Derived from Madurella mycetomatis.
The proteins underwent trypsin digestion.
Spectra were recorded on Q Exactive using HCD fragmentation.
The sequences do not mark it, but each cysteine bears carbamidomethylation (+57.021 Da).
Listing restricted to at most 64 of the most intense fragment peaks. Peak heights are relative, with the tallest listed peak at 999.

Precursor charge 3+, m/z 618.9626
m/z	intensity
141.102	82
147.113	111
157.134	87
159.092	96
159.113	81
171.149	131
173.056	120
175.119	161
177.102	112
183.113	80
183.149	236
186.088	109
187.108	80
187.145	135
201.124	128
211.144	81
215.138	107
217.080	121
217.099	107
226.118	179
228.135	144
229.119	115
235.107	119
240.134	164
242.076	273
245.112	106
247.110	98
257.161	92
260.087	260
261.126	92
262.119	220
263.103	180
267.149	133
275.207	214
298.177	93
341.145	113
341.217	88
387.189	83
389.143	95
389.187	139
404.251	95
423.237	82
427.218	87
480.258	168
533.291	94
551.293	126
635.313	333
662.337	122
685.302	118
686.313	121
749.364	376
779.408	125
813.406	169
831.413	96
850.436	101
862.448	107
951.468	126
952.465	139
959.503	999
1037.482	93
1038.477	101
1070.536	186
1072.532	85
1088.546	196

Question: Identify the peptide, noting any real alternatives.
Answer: GGFFDGSVEPLSEEEKK [99%]

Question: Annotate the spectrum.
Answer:
- y1, 147.11
- internal-DGS-H2O, 242.08
- internal-DGS, 260.09
- b3, 262.12
- y4 2+, 267.15
- y2, 275.21
- internal-PLS, 298.18
- internal-EEK, 387.19
- y3, 404.25
- internal-EPLS, 427.22
- y8 2+, 480.26
- y4, 533.29
- y5, 662.34
- internal-PLSEEE, 685.30
- y6, 749.36
- y7, 862.45
- y8, 959.50
- y9-H2O, 1070.54
- y9, 1088.55

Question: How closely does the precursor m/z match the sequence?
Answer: The mass error is -1.3 ppm, as the calculated m/z is 618.9634.

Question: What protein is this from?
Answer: Lon protease homolog, mitochondrial (PIM1, A0A175W1N7), residues 70 to 86.

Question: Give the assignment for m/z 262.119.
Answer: The ion b3 gives the peak at m/z 262.119; it corresponds to the first 3 residues (GGF), charge 1+.